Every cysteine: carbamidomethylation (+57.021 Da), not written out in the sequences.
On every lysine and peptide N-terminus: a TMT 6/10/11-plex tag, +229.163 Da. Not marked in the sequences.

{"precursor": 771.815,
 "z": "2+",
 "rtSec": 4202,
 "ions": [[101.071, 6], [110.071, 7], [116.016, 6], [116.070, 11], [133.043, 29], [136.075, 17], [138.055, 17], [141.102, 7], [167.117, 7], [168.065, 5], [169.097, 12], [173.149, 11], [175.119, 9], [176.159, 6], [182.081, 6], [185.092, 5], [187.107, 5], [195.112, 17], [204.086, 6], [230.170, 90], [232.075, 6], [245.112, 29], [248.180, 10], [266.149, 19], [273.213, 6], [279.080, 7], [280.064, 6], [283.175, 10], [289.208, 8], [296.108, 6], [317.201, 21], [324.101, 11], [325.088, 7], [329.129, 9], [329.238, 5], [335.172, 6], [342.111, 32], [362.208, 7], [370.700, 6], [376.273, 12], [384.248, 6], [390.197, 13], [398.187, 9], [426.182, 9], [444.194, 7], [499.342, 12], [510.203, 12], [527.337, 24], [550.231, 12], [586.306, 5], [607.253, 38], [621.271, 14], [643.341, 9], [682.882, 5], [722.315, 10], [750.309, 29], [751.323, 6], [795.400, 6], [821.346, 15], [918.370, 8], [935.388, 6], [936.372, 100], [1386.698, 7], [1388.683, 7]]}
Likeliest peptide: CCAEADPPACY, probability 99%
Modified residues: only the fixed ones | Chemical formula: C60[13C]4H96N15[15N]O22S3 | Calculated monoisotopic mass: 1541.6152 Da | Matched intensity: 55% | Bond coverage: 9 of 10 | From protein: Albumin (ALB, P35747) | Position in protein: 383-393 | Organism: Equus caballus | Measured neutral mass: 1541.615 Da | Termini: one end was not made by the enzyme | Order not fixed by the main ion series: P8-A9
Peak identities: immonium C(cam) at 133.043 | immonium Y at 136.075 | y1 at 182.081 | tag ion at 230.170 | internal-PPA at 266.149 | y2-H2O at 324.101 | internal-PAC at 329.129 | y2 at 342.111 | a1 at 362.208 | b1 at 390.197 | internal-PPAC at 426.182 | y4 at 510.203 | b2 at 550.231 | y5 at 607.253 | b3 at 621.271 | a4 at 722.315 | b4 at 750.309 | b5 at 821.346 | b6-H2O at 918.370 | b6 at 936.372

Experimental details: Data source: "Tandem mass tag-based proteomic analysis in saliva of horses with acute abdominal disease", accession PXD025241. Source organism: Equus caballus. Sample conditions: material: saliva; mixed conditions: acute abdominal disease and healthy horses with pooled internal standard. Digestion: trypsin. MS used: Q Exactive Plus.